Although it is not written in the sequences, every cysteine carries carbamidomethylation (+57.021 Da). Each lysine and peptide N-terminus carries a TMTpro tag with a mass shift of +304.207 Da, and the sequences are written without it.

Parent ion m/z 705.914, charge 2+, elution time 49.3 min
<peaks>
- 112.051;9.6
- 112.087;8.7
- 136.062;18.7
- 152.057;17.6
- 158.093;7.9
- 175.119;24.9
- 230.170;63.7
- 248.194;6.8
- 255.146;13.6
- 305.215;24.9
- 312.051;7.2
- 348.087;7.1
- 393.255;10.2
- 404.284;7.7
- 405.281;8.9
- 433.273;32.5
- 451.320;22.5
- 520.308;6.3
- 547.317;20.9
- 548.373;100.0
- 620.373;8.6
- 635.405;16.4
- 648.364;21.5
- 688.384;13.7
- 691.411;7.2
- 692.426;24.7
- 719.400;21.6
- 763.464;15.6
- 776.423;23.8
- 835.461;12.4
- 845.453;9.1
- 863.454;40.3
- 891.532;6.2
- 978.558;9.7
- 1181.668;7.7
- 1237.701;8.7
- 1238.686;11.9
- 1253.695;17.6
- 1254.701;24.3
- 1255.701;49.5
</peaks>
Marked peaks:
- cleaved tag, 305.22
- a1, 405.28
- b1, 433.27
- y1, 451.32
- b2, 547.32
- y2, 548.37
- a3, 620.37
- y3, 635.41
- b3, 648.36
- y4, 692.43
- b4, 719.40
- y5, 763.46
- b5, 776.42
- a6, 835.46
- b6, 863.45
- y7, 978.56
Rank 1: QNTAGSPK, 99%
Molecular formula: C48[13C]14H105N13[15N]4O19; Backbone bonds with an ion: 7 of 7; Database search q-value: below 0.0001; Protein: Partitioning defective 3 homolog (PARD3, Q8TEW0); Residues: 182-189; Precursor neutral mass: 1409.813 Da; Residues whose order the peaks leave open: none

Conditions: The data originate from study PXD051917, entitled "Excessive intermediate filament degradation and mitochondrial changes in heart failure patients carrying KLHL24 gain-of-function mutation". Sample from Homo sapiens. Cleavage enzyme: trypsin. Tandem mass spectra were obtained on Orbitrap Exploris 480 by means of HCD fragmentation.